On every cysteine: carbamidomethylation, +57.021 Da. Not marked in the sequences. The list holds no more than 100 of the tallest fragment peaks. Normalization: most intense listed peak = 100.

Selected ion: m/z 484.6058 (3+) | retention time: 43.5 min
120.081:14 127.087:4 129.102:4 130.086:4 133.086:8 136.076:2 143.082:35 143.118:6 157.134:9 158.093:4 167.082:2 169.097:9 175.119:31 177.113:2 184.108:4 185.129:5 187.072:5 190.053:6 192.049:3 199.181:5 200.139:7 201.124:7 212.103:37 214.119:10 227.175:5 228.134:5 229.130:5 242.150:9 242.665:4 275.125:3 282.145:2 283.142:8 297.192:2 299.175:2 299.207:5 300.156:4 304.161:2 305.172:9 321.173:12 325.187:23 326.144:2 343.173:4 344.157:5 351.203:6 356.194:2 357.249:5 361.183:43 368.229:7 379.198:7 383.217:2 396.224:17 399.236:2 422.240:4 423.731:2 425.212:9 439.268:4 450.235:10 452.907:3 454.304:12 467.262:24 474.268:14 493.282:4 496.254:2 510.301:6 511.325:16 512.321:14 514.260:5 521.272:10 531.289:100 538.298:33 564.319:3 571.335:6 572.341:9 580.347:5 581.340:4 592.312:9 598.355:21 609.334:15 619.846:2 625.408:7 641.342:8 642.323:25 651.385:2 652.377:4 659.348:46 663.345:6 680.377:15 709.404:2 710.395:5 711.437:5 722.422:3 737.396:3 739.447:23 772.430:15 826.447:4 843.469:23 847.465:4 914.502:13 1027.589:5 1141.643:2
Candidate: AAAPNLAALQGLGER
Conf.: 99%
Mods: none | Elemental formula: C62H106N20O20 | Theoretical neutral mass: 1450.7892 Da | Backbone bonds with an ion: 13 of 14 | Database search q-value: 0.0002 | Source protein: Filensin (BFSP1, Q06002) | Protein positions: 35-49 | Protein's organism: Bos taurus
Peak identities: 175.119 y1, 304.161 y2, 361.183 y3, 474.268 y4, 531.289 y5, 659.348 y6, 772.430 y7, 843.469 y8, 422.240 y8 2+, 914.502 y9, 1027.589 y10, 1141.643 y11, 619.846 y12 2+, 143.082 b2, 214.119 b3, 425.212 b5, 538.298 b6, 609.334 b7, 680.377 b8, 158.093 y1-NH3, 343.173 y3-H2O, 344.157 y3-NH3, 514.260 y5-NH3, 641.342 y6-H2O, 642.323 y6-NH3, 321.173 y6-H2O 2+, 826.447 y8-NH3, 521.272 b6-NH3, 592.312 b7-NH3, 663.345 b8-NH3, 510.301 a6, 581.340 a7, 652.377 a8, 157.134 int(LA-CO), 169.097 int(AP), 184.108 int(PN-CO), 185.129 int(LA), 187.072 int(GE), 200.139 int(NL-CO), 212.103 int(PN), 228.134 int(NL), 242.150 int(LQ), 282.145 int(LGE-H2O), 283.142 int(APN), 300.156 int(LGE), 325.187 int(PNL), 356.194 int(QGLG), 396.224 int(APNL), 467.262 int(PNLAA), 580.347 int(PNLAAL)
Probable co-eluting peptide: LREILNISGPPLK (3+, m/z 483.96): 357.249 y3, 399.236 b3, 454.304 y4, 511.325 y5, 512.321 b4, 598.355 y6, 625.408 b5, 711.437 y7, 739.447 b6

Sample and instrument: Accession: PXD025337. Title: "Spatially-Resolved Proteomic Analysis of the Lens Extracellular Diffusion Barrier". The sample was sourced from Bos taurus. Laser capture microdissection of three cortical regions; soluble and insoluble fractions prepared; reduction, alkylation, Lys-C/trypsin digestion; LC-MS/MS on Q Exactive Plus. Sample details: material: lens cortex (laser capture microdissected). The enzyme used for digestion was trypsin. Acquisition details: instrument Q Exactive Plus, fragmentation HCD.